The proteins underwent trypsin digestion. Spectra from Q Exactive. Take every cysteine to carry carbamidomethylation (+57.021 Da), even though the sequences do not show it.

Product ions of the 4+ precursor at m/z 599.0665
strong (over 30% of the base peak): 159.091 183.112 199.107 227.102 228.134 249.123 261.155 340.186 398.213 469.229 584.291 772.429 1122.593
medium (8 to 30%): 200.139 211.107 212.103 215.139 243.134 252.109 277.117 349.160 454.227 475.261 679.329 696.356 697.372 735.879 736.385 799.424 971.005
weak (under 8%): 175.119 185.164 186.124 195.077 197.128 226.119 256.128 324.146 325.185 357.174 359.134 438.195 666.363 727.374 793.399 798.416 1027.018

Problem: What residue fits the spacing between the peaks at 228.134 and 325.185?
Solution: It works out to 97.051, which fits proline (P) (residue mass 97.053).

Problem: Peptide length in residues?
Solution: A total of 20 residues.

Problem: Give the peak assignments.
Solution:
y2 +NK	261.155
y3 +H	398.213
y4 +W	584.291
y5 +I	697.372
y6 +T	798.416
y9 +PNL	1122.593
y12++ +PNH	735.879
b2 +IN	228.134
b3 +P	325.185
b4 +E	454.227
b6 +IE	696.356
y12-NH3++	727.374
b2-NH3	211.107
b6-NH3	679.329
a2	200.139
PEI internal	340.186
PNH internal	349.160
EIN internal	357.174
PEIE internal	469.229
W immonium	159.091
y12++ M+1	736.385

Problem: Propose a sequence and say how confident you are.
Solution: INPEIEINPNHPNLTIWHNK
Match confidence: 99%

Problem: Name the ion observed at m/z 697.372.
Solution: m/z 697.372 is assigned as y5, that is, the last 5 residues (IWHNK), charge 1+.

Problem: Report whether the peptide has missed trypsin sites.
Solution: No site was missed.

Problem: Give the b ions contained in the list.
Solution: b2, b3, b4 and b6.